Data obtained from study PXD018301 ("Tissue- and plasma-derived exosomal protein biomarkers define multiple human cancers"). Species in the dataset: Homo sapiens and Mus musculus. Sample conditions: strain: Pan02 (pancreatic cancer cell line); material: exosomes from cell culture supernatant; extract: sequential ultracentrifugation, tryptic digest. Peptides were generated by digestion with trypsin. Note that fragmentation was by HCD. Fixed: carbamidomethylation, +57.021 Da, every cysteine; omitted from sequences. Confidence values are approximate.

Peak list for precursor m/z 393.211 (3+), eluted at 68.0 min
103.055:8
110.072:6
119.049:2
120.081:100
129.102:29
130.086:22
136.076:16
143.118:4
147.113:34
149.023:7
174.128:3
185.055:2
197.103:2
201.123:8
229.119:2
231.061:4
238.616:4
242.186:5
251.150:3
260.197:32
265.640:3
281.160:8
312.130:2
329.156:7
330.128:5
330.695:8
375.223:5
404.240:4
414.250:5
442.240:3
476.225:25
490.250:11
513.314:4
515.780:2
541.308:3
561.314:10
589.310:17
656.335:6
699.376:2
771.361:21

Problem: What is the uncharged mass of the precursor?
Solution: 1176.611 Da, i.e. (m/z − 1.00728) × 3.

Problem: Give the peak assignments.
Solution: 147.11 y1 +K | 260.20 y2 +L | 375.22 y3 +D | 490.25 y4 +D | 515.78 y9 2+ | 476.23 b4 | 238.62 b4 2+ | 589.31 b5 +L | 129.10 y1-H2O | 130.09 y1-NH3 | 242.19 y2-H2O | 561.31 a5 | 201.12 int DL-CO | 229.12 int DL | 231.06 int DD | 329.16 int GRD | 330.13 int VDD | 442.24 int GRDL | 120.08 immonium F

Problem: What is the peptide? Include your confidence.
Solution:
1. FGRDLVDDLK | 0.99